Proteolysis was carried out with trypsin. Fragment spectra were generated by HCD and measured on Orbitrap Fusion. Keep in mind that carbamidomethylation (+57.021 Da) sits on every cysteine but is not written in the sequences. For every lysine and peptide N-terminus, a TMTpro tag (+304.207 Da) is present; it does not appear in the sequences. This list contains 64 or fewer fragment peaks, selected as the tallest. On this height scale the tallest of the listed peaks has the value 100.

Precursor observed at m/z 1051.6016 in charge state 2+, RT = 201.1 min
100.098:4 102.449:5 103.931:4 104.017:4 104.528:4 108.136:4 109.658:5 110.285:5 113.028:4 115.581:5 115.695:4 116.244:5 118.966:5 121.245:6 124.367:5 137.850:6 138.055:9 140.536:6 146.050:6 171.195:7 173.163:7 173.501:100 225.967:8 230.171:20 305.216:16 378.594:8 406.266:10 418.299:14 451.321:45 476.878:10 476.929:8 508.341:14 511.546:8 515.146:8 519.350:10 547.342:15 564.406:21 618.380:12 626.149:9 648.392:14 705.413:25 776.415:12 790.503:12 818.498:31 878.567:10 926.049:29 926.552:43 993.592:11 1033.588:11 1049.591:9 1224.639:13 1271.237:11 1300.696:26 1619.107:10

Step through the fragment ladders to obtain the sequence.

Precursor record: m/z 1051.6016 | charge 2+ | neutral mass 2101.189 Da.

For the y series, read from the C-terminus and start from water plus a proton (19.018):
y1 451.321: +432.303 = K(+304.21)
y2 564.406: +113.085 = L/I
y ion 878.567: +314.161 = an unassigned stretch
y ion 993.592: +115.025 = D
MH+ - last y ion: 1108.60 = an unassigned stretch

With a proton (1.007) as the starting point, the b ladder from the N-terminus reads:
b1 406.266: +405.259 = T with the terminal +304.21
b2 519.350: +113.084 = L/I
b3 648.392: +129.042 = E
b4 705.413: +57.021 = G
b5 818.498: +113.085 = L/I
b ion 1224.639: +406.141 = an unassigned stretch

Joining the ladders at b 818.498 and y 993.592: 291.11 = perhaps Q + Y (order unknown)

Partial sequence: TLEGL<gap 291.11>D<gap 314.161>LK. Each L may be isoleucine.

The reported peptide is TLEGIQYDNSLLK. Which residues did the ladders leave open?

The gap of 291.11 is QY, calculated 291.122.
The gap of 314.161 is NSL, calculated 314.159.
Peptide mass: 2101.192 Da (calculated).

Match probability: 99%
Fragment annotation:
- y1+, 451.321
- b5+, 818.498
- b4+, 705.413
- y2+, 564.406
- whole tag, 305.216
- b3+, 648.392
- b8+, 1224.639
- a5+, 790.503
- y6+, 993.592
- y5+, 878.567
- b1+, 406.266
- b2+, 519.350